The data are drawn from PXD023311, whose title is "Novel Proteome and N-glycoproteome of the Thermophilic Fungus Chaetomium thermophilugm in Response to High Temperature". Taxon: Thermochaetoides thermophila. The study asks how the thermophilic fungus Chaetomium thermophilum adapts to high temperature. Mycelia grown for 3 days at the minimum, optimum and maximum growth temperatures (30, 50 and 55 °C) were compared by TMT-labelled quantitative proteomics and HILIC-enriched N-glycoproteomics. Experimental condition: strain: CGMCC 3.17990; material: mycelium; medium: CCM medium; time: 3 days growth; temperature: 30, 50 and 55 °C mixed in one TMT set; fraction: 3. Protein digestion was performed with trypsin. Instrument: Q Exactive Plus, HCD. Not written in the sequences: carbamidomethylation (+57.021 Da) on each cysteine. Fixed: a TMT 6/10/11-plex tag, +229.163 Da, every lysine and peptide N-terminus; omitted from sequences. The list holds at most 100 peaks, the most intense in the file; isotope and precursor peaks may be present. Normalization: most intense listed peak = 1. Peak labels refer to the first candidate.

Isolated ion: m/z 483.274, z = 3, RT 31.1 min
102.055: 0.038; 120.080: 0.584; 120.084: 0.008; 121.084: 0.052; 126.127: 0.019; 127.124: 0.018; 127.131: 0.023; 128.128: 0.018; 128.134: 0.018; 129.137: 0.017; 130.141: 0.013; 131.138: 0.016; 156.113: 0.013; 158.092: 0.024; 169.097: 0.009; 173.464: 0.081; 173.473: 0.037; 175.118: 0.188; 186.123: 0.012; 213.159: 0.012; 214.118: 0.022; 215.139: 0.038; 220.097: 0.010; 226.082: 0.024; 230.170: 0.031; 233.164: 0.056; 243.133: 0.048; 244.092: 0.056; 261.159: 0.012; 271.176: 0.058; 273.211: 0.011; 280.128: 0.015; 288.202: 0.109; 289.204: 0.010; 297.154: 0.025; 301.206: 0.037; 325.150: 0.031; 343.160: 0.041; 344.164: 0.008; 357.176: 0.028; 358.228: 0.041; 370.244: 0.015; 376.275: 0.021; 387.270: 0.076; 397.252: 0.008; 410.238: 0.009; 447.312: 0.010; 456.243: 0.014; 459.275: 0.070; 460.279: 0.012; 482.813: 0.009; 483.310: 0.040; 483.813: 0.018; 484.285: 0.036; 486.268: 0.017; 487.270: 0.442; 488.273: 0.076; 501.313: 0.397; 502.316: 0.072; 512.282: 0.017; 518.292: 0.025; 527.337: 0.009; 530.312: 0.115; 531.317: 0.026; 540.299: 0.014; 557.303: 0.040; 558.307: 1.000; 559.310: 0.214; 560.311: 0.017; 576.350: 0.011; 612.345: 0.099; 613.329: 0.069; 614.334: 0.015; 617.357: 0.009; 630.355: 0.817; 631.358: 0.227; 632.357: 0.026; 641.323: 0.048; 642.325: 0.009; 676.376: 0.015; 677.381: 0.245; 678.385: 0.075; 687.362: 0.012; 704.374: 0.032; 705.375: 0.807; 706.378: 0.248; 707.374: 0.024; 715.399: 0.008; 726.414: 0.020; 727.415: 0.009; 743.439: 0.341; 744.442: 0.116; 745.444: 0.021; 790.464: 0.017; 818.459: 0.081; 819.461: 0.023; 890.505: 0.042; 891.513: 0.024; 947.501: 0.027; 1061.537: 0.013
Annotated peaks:
102.055	immonium E
120.080	immonium F
121.084	immonium F+i
126.127	tag reporter
127.124	tag reporter
127.131	tag reporter
128.128	tag reporter
128.134	tag reporter
129.137	tag reporter
130.141	tag reporter
131.138	tag reporter
158.092	y1-17
175.118	y1
186.123	internal NV-28
213.159	internal VL
214.118	internal NV
215.139	internal IE-28
226.082	internal EN-18
230.170	whole tag
233.164	internal FI-28
243.133	internal IE
244.092	internal EN
261.159	internal FI
271.176	y2-17
273.211	a1
288.202	y2
289.204	y2+i
301.206	b1
325.150	internal ENV-18
343.160	internal ENV
344.164	internal ENV+i
357.176	internal IEN
358.228	b2
370.244	y3-17
387.270	y3
456.243	internal IENV
459.275	a3
460.279	a3+i
487.270	b3
488.273	b3+i
501.313	y4
502.316	y4+i
530.312	a4
531.317	a4+i
540.299	b4-18
558.307	b4
559.310	b4+i
560.311	b4+2i
612.345	y5-18
613.329	y5-17
614.334	y5-17+i
630.355	y5
631.358	y5+i
632.357	y5+2i
677.381	a5
678.385	a5+i
687.362	b5-18
705.375	b5
706.378	b5+i
726.414	y6-17
727.415	y6-17+i
743.439	y6
744.442	y6+i
745.444	y6+2i
790.464	a6
818.459	b6
819.461	b6+i
890.505	y7
891.513	y7+i
947.501	b7
1061.537	b8
Possible identities:
  AGEAFIENVLR - confident
Intensity explained: 93%
Backbone bonds with an ion: 10 of 10
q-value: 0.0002
Observed mass: 1446.800 Da